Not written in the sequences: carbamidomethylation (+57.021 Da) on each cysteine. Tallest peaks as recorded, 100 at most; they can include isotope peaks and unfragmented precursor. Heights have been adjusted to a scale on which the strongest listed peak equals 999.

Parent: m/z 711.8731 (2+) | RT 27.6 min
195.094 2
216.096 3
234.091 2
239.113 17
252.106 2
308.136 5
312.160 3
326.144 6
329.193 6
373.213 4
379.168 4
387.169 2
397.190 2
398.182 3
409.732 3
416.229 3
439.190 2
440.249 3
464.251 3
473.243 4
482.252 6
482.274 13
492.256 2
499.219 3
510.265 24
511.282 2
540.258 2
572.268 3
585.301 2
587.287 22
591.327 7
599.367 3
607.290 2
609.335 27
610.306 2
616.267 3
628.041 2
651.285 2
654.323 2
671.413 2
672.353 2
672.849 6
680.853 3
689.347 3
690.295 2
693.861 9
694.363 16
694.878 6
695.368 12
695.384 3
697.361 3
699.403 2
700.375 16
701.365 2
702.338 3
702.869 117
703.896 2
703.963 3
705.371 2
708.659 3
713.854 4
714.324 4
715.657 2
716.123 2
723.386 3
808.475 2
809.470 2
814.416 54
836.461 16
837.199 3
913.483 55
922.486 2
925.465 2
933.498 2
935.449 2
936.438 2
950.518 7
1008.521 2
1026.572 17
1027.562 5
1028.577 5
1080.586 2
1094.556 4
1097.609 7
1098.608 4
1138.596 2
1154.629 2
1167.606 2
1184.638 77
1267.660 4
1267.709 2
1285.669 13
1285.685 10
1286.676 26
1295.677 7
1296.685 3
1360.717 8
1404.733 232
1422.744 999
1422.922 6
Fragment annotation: 1422.744 -> parent; 702.869 -> parent-H2O^2; 1184.638 -> y12; 913.483 -> y9; 814.416 -> y8; 609.335 -> b6; 510.265 -> b5; 587.287 -> y6; 239.113 -> b2; 1026.572 -> y10; 700.375 -> y7; 836.461 -> b8; 482.274 -> a5; 1285.685 -> y13; 1097.609 -> y11; 591.327 -> b6-H2O; 329.193 -> y3; 326.144 -> b3; 308.136 -> b3-H2O; 1094.556 -> b11; 473.243 -> y5; 1098.608 -> y11+i; 379.168 -> b4-H2O; 409.732 -> b8-H2O^2; 416.229 -> y4; 492.256 -> b5-H2O; 1080.586 -> y11-NH3; 1167.606 -> y12-NH3; 705.371 -> b7-H2O
Possible peptides:
  HTSALVNINGSPGR: high, 99%
Mods: none
Formula: C59H99N21O20
Bond coverage: 11 of 13
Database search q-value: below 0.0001
Residues the ladder does not order: P12-R14

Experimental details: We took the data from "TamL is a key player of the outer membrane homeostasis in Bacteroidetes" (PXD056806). The sample was sourced from Flavobacterium johnsoniae. The study asks what the TamA-like lipoprotein TamL does in the Bacteroidota Flavobacterium johnsoniae, using an IPTG-controlled TamL depletion strain. Cells were grown with IPTG (TamL expressed) or without it (TamL depleted), and outer membrane fractions and outer membrane vesicles were compared by label-free proteomics, with lipidomics and pull-downs as further analyses. The sample: medium: CYE medium. Digestion enzyme: trypsin. Recorded on timsTOF Pro.